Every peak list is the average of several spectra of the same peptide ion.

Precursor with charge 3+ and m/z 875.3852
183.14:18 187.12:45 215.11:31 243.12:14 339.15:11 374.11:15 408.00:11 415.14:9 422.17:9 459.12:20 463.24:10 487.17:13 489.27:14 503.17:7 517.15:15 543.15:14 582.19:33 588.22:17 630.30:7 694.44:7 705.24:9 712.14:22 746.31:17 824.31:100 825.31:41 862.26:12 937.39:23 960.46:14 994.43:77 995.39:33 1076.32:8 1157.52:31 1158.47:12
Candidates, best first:
- TLEDEYETLEDEYGILEDEYR - 0.90
Modified residues: none; Formula: C114H166N24O47; Monoisotopic mass: 2623.1337 Da; Matched intensity: 66%; From protein: DNA-directed RNA polymerase subunit beta'' (rpoC2, P16025); Protein's organism: Zea mays; Order not fixed by the main ion series: T1-L2, E3-D4, Y6-E12, L16-E17, D18-R21
Ions assigned: 582.19 [y4], 824.31 [y6 +LE], 937.39 [y7 +I], 994.43 [y8 +G], 1157.52 [y9 +Y], 215.11 [b2 +TL], 459.12 [b4 +ED], 588.22 [b5 +E], 862.26 [b7-H2O], 187.12 [a2], 825.31 [y6 13C], 995.39 [y8 13C], 1158.47 [y9 13C]

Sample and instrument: The specimen is from Zea mays. MS2 fragmentation method: HCD. Fragment tolerance: 0.5 m/z.